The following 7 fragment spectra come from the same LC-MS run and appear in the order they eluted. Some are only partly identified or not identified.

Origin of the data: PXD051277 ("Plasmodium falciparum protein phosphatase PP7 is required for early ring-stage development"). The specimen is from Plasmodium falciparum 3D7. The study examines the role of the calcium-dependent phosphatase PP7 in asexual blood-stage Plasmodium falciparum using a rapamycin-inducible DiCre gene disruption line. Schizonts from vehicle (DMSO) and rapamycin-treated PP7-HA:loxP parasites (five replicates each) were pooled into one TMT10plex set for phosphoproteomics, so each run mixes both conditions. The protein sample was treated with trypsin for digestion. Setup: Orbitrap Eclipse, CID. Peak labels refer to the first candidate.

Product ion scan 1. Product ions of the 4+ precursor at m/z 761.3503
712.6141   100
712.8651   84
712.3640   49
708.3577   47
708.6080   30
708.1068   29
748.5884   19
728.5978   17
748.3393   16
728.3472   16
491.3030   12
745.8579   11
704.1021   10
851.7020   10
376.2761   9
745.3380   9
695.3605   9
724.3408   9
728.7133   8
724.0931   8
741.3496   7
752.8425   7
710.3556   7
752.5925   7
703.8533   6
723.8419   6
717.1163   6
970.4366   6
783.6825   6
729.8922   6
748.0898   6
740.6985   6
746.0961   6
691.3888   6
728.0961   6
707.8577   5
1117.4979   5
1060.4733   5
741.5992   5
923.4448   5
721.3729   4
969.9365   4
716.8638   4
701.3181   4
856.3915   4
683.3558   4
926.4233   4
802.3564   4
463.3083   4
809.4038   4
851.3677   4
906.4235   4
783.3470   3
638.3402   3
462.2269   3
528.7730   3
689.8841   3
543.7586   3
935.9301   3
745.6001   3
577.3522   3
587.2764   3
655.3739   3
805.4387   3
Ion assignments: {"y1 +K[TMT6plex]": 376.28, "y2 +D": 491.30, "y3 +M[Oxidation]": 638.34, "y4 +G": 695.36, "y5 +N": 809.40, "y6 +N": 923.44, "y6++": 462.23, "y7++ +Y": 543.76, "y8++ +S": 587.28, "b13++": 856.39, "b17++": 1060.47, "b18++ +N": 1117.50, "b18+++": 745.34, "b19+++ +N": 783.35, "b20+++ +G": 802.36, "b21+++ +M[Oxidation]": 851.37, "y6-NH3": 906.42, "b15-H2O++": 926.42, "b16-H2O++": 969.94, "b16-NH3++": 970.44, "b19+++ M+1": 783.68, "b21+++ M+1": 851.70}
Sequence: [TMT6plex]-VHNNVHISANS[Phospho]NDGTSYNNGM[Oxidation]DK[TMT6plex]
Match probability: 0.50
Could also be: [TMT6plex]-VHNNVHIS[Phospho]ANSNDGTSYNNGM[Oxidation]DK[TMT6plex] [0.30]
These differ only in where the modification sits.

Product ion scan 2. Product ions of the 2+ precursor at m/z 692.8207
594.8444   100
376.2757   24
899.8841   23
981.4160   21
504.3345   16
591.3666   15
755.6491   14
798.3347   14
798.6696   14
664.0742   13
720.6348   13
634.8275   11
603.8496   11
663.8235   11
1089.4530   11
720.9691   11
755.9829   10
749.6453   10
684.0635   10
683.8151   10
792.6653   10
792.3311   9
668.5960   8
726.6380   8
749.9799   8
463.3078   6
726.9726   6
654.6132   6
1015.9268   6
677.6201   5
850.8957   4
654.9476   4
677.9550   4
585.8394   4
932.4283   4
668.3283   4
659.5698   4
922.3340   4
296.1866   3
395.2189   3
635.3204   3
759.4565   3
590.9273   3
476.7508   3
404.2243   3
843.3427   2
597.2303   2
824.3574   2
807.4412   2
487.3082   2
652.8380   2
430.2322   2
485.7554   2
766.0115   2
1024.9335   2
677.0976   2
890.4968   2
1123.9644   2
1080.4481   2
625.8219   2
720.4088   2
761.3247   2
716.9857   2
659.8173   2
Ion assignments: {"y1 +K[TMT6plex]": 376.28, "y2 +S": 463.31, "b5": 922.33, "y5-H3PO4": 759.46, "y6-H3PO4": 890.50, "b2-H3PO4": 430.23, "b3-H3PO4": 597.23, "b5-H3PO4": 824.36, "precursor-H2O++": 683.82}
Sequence: [TMT6plex]-S[Phospho]MS[Phospho]NISK[TMT6plex]
Match probability: 0.90

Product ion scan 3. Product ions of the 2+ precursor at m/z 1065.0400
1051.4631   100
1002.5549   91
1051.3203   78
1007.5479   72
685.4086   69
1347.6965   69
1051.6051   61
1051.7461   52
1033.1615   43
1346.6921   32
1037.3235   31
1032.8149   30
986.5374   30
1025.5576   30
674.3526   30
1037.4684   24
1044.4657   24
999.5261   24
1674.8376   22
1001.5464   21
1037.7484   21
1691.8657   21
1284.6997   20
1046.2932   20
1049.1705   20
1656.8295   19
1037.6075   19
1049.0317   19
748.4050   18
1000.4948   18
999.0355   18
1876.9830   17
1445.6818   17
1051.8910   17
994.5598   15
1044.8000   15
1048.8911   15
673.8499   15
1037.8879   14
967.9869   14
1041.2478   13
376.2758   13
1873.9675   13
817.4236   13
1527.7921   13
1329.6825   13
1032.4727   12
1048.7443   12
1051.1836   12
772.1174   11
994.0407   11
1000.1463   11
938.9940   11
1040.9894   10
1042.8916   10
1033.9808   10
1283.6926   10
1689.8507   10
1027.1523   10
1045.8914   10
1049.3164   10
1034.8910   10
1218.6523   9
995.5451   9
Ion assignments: {"y1 +K[TMT6plex]": 376.28, "y5": 748.41, "b4": 685.41, "y4-NH3": 674.35, "y6-H3PO4": 817.42, "y10-H3PO4": 1346.69, "y10-H3PO4++": 673.85, "b9-H3PO4": 1283.69}
Sequence: [TMT6plex]-IINDERIMS[Phospho]GGEEK[TMT6plex]
Match probability: 0.90

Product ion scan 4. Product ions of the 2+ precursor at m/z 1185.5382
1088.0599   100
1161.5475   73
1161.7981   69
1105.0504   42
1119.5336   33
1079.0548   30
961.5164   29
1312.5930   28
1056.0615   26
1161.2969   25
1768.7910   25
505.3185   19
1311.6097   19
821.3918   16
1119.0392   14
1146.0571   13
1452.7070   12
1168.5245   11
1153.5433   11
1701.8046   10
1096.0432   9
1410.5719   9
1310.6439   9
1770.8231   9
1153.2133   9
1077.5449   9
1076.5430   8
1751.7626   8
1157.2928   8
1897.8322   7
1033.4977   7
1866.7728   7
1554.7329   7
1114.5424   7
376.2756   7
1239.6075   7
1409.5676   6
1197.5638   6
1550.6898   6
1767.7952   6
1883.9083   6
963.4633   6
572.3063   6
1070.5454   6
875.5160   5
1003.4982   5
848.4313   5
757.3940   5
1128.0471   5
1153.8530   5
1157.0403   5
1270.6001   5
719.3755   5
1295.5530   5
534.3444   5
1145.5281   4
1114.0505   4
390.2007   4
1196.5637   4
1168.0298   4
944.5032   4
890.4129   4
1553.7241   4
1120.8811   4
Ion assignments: {"y1 +K[TMT6plex]": 376.28, "y2 +E": 505.32, "y5 +NND": 848.43, "y6 +L": 961.52, "y7 +D": 1076.54, "y8 +Y": 1239.61, "y9 +A": 1310.64, "y11 +NE": 1553.72, "b1 +[TMT6plex]-C[Carbamidomethyl]": 390.20, "b9": 1409.57, "b3-H3PO4": 572.31, "b4-H3PO4": 719.38, "b7-H3PO4": 1033.50, "b8-H3PO4": 1196.56, "b13-H3PO4": 1767.80, "y7 M+1": 1077.54, "b9 M+1": 1410.57, "y11 M+1": 1554.73}
Sequence: [TMT6plex]-C[Carbamidomethyl]IS[Phospho]FNEAYDLNNDEK[TMT6plex]
Match probability: 0.99

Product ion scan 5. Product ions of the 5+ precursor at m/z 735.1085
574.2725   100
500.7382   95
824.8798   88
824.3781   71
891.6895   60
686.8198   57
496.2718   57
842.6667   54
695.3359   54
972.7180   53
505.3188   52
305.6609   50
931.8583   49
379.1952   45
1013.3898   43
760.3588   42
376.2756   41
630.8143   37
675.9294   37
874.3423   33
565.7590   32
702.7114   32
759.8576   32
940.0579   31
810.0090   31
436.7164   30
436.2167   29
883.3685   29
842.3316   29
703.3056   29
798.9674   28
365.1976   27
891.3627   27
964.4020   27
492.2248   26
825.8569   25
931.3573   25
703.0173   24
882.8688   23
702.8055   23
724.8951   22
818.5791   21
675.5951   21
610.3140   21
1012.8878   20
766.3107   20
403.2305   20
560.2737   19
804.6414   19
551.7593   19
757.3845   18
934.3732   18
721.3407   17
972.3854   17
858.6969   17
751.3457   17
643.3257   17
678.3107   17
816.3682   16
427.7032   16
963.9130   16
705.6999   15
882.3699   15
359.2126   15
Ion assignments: {"y3 +VER": 403.23, "y13++": 874.34, "y14++ +N": 931.36, "y15++ +Y": 1012.89, "y15+++": 675.60, "y18+++ +EEE": 804.64, "y19+++ +L": 842.33, "y20+++ +F": 891.36, "y21+++ +E": 934.37, "y22+++ +N": 972.39, "b1 +[TMT6plex]-E": 359.21, "b2 +H": 496.27, "b3 +N": 610.31, "b3++": 305.66, "b4 +F": 757.38, "b4++": 379.20, "b5++ +N": 436.22, "b6++ +E": 500.74, "b7++ +F": 574.27, "b8++ +L": 630.81, "b9++ +E": 695.34, "b10++ +E": 759.86, "b11++ +E": 824.38, "y11-H3PO4++": 702.81, "y14-H3PO4++": 882.37, "b5-NH3++": 427.70, "b6-NH3++": 492.22, "b7-NH3++": 565.76, "b9-NH3++": 686.82, "b10-NH3++": 751.35, "b5++ M+1": 436.72, "y15+++ M+1": 675.93, "y11-H3PO4++ M+1": 703.31, "b10++ M+1": 760.36, "b11++ M+1": 824.88, "y19+++ M+1": 842.67, "y14-H3PO4++ M+1": 882.87, "y14-H3PO4++ M+2": 883.37, "y20+++ M+1": 891.69, "y14++ M+1": 931.86, "y22+++ M+1": 972.72, "y15++ M+1": 1013.39}
Sequence: [TMT6plex]-EHNFNEFLEEEYNNMNEHHHYS[Phospho]DVER
Match probability: 0.55
Could also be: [TMT6plex]-EHNFNEFLEEEYNNMNEHHHY[Phospho]SDVER [0.45]
These differ only in where the modification sits.

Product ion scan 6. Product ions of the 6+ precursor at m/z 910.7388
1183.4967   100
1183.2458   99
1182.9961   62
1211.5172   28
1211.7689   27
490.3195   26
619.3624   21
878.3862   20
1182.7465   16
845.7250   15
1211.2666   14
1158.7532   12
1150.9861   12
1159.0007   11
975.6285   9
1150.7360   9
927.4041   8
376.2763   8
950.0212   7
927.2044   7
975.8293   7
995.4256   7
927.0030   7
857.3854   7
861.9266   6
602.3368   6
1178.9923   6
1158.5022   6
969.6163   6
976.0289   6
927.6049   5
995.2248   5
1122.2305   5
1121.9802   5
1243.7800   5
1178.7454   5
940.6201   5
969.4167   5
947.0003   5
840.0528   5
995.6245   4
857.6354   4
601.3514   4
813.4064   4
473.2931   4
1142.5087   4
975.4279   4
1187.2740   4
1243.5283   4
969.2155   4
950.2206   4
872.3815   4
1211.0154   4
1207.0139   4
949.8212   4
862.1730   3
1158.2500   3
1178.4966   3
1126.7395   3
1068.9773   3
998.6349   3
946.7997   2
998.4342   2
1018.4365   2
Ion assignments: {"y1 +K[TMT6plex]": 376.28, "y2 +N": 490.32, "y3 +E": 619.36, "b24+++": 1142.51, "y2-NH3": 473.29, "y3-H2O": 601.35, "y3-NH3": 602.34}
Sequence: [TMT6plex]-LQDNDK[TMT6plex]HEYENFNHLEDDESTYDDLSYDHFT[Phospho]DDELENK[TMT6plex]
Match probability: 0.20
Could also be: [TMT6plex]-LQDNDK[TMT6plex]HEYENFNHLEDDES[Phospho]TYDDLSYDHFTDDELENK[TMT6plex] [0.15]; [TMT6plex]-LQDNDK[TMT6plex]HEYENFNHLEDDESTYDDLS[Phospho]YDHFTDDELENK[TMT6plex] [0.15]; [TMT6plex]-LQDNDK[TMT6plex]HEYENFNHLEDDEST[Phospho]YDDLSYDHFTDDELENK[TMT6plex] [0.05]
These differ only in where the modification sits.

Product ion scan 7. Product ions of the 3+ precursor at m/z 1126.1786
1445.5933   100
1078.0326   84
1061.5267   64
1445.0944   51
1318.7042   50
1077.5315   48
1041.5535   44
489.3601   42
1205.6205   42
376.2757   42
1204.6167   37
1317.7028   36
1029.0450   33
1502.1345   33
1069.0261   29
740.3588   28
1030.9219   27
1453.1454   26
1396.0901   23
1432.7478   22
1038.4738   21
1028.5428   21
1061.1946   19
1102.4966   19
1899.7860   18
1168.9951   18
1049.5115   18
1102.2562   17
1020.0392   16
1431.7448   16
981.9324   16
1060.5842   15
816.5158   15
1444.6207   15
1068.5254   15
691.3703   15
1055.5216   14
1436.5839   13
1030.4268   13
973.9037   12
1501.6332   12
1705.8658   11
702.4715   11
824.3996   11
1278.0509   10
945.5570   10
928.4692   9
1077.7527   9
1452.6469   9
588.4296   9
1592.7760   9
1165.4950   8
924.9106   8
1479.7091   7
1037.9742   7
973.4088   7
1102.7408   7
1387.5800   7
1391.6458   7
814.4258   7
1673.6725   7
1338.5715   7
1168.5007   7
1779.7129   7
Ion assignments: {"y1 +K[TMT6plex]": 376.28, "y2 +I": 489.36, "y3 +V": 588.43, "y4 +N": 702.47, "y5 +N": 816.52, "y6 +E": 945.56, "y7 +D": 1060.58, "y14++": 1030.43, "y16++ +YL": 1168.50, "y20++": 1396.09, "b5": 814.43, "b6 +N": 928.47, "b7 +L": 1041.55, "b8 +Y": 1204.62, "b9 +L": 1317.70, "b10 +N": 1431.74, "y15-H3PO4++": 1037.97, "y20-NH3++": 1387.58, "y14++ M+1": 1030.92, "y16++ M+1": 1169.00, "b8 M+1": 1205.62, "b9 M+1": 1318.70, "b10 M+1": 1432.75}
Sequence: [TMT6plex]-LNENNNLYLNC[Carbamidomethyl]LS[Phospho]DS[Phospho]YDENNVIK[TMT6plex]
Match probability: 0.90